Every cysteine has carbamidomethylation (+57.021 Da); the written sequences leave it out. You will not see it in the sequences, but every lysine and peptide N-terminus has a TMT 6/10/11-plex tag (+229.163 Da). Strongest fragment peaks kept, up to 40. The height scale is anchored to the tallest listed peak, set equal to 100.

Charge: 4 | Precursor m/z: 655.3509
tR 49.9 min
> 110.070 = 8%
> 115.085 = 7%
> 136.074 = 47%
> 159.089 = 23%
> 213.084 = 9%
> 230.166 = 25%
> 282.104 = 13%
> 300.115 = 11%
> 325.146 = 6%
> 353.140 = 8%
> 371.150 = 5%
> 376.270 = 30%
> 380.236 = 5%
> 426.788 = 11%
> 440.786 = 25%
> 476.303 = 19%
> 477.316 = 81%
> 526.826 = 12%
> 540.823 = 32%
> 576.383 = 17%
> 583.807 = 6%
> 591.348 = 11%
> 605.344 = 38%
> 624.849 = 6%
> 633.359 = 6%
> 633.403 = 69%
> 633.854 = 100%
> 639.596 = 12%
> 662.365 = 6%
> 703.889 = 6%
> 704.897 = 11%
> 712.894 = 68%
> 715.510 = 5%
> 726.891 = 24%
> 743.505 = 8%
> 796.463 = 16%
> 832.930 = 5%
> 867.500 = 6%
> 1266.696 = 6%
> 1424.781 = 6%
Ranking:
- KGVHAEEGWPN[+0.9840]SAYGVTK 95%
Mods: deamidation on N11; Formula: C110[13C]12H187N26[15N]3O34; Monoisotopic mass: 2617.4109 Da; Bonds covered: 14 of 17; Source protein: Carbonyl reductase [NADPH] 1 (Cbr1, P48758); Location: 181-198; Organism: Mus musculus; Precursor neutral mass: 2617.374 Da; Stretches of unproven order: K1-V3, P10-N11
Explained peaks: 110.070 immonium H, 136.074 immonium Y, 159.089 immonium W, 213.084 internal PN[+0.9840], 230.166 whole tag, 282.104 internal PN[+0.9840]S-H2O, 300.115 internal PN[+0.9840]S, 371.150 internal PN[+0.9840]SA, 376.270 y1, 440.786 b4^2+, 476.303 b5^2+, 477.316 y2, 540.823 b6^2+, 576.383 y3, 583.807 y9^2+, 605.344 b7^2+, 624.849 b8-H2O^2+, 633.403 y4, 633.854 b8^2+, 715.510 a3, 726.891 b9^2+, 743.505 b3, 796.463 y5, 832.930 b11^2+, 867.500 y6, 1266.696 b8

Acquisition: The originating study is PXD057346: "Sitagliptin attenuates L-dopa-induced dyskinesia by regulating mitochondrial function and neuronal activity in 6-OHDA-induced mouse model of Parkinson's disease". The sample comes from Mus musculus. Peptides were produced with trypsin as the protease. Instrument: Orbitrap Exploris 240; fragmentation: HCD.